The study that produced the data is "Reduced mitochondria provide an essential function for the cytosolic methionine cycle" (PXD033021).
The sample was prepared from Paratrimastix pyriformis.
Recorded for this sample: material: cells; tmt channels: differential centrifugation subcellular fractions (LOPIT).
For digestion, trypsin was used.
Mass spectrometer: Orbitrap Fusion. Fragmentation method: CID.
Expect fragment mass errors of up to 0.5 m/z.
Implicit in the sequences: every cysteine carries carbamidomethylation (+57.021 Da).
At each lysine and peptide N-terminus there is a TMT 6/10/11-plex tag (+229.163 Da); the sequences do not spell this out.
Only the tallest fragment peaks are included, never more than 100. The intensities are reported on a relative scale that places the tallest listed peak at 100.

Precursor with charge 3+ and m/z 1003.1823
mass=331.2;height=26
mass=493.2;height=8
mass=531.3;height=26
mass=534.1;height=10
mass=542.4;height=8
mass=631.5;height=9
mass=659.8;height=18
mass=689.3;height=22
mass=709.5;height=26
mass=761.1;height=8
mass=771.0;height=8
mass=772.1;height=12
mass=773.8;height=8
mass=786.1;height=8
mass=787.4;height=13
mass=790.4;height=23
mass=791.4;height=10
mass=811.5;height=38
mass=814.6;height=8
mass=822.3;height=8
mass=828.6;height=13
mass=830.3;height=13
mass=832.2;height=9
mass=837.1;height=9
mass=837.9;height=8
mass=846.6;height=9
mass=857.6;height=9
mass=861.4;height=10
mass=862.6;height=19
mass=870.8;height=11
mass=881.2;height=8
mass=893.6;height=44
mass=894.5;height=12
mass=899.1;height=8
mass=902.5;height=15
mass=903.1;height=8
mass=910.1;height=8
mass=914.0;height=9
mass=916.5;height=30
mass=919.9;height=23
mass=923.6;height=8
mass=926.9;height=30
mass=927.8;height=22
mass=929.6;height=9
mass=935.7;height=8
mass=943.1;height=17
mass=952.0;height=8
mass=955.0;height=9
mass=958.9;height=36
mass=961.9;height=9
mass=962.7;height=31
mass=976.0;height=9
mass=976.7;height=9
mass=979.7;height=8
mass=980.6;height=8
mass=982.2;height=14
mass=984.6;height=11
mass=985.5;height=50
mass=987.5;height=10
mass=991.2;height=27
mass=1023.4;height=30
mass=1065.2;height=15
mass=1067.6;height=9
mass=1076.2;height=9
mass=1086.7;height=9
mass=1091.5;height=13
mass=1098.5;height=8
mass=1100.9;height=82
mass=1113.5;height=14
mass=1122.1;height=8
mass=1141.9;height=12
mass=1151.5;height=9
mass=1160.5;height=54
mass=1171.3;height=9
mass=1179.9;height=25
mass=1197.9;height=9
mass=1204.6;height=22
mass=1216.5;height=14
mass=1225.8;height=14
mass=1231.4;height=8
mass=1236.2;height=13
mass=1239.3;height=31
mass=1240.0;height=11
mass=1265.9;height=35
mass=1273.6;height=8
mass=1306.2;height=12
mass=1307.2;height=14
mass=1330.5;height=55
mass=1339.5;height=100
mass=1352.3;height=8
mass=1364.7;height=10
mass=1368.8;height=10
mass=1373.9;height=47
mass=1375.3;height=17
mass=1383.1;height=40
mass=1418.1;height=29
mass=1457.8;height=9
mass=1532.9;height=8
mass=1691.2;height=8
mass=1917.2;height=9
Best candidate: ATQTLLQFDAVDGTLIETATGTAESPQ (confidence 0.90)
Mods: only the fixed ones
Molecular formula: C127[13C]4H212N31[15N]O48
Calculated monoisotopic mass: 3006.5236 Da
Error: +0.5 ppm
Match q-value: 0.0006
Neutral mass: 3006.525 Da
Termini: one end was not made by the enzyme
Order not shown by the fragments: A1-T4, F8-D12, G13-L15, G21-T22, A23-E24, P26-Q27
Fragment annotation: 331.2 = y3 | 531.3 = y5 | 689.3 = y7 | 790.4 = y8 | 861.4 = y9 | 962.7 = y10 | 1091.5 = y11 | 1204.6 = y12 | 631.5 = b4 | 857.6 = b6 | 985.5 = b7 | 1532.9 = b12 | 902.5 = b15++ | 1917.2 = b16 | 958.9 = b16++ | 1160.5 = b20++ | 1239.3 = b22++ | 1339.5 = b24++ | 1383.1 = b25++ | 893.6 = b15-H2O++ | 1065.2 = b18-H2O++ | 1100.9 = b19-H2O++ | 1179.9 = b21-H2O++ | 1265.9 = b23-H2O++ | 1330.5 = b24-H2O++ | 1373.9 = b25-H2O++ | 791.4 = y8 isotope